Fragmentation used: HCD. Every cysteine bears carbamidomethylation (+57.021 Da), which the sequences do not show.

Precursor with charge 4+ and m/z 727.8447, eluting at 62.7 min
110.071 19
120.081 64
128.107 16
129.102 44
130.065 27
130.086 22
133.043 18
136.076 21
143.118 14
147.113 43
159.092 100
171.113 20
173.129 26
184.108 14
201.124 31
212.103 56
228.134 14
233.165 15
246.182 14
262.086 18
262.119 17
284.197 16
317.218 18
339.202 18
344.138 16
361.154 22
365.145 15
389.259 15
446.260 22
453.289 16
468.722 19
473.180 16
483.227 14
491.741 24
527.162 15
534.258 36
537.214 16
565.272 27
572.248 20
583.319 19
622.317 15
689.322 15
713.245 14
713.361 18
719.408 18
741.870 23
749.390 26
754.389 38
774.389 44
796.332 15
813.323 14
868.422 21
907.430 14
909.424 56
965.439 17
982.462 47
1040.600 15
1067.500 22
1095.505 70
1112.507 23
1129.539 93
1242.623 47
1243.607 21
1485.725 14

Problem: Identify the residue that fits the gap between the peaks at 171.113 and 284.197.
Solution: Between the peaks lies a gap of 113.084, matching leucine or isoleucine (L/I), for which the residue mass is 113.084.

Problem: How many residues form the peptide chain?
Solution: 25 residues long.

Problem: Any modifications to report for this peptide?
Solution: Modifications to report: none.

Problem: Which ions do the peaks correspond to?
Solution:
- y1 +K, 147.113
- y2 +V, 246.182
- y3 +A, 317.218
- y4 +E, 446.260
- y5 +H, 583.319
- y7 +GN, 754.389
- y8 +N, 868.422
- y9 +N, 982.462
- y9++, 491.741
- y10 +F, 1129.539
- y10++, 565.272
- y11 +I, 1242.623
- y16++, 907.430
- b2 +LG, 171.113
- b3 +L, 284.197
- b7, 749.390
- b8 +C, 909.424
- b9 +W, 1095.505
- y1-H2O, 129.102
- y1-NH3, 130.086
- y9-NH3, 965.439
- y9-NH3++, 483.227
- y10-NH3, 1112.507
- y13-NH3++, 713.361
- a2, 143.118
- int. TV-CO, 173.129
- int. PN-CO, 184.108
- int. TV, 201.124
- int. PN, 212.103
- int. CT, 262.086
- int. FN, 262.119
- int. CTV, 361.154
- int. PNCT, 473.180
- int. PNCTV, 572.248
- H immonium, 110.071
- F immonium, 120.081
- C(cam) immonium, 133.043
- W immonium, 159.092

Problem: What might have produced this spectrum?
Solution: LGLVNHDCWPNCTVIFNNGNHEAVK - 99%

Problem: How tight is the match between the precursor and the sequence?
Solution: Computed m/z 727.8459, giving -1.6 ppm error.

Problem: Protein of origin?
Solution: Histone-lysine N-methyltransferase SMYD1 (SMYD1, Q8NB12), residues 201 to 225.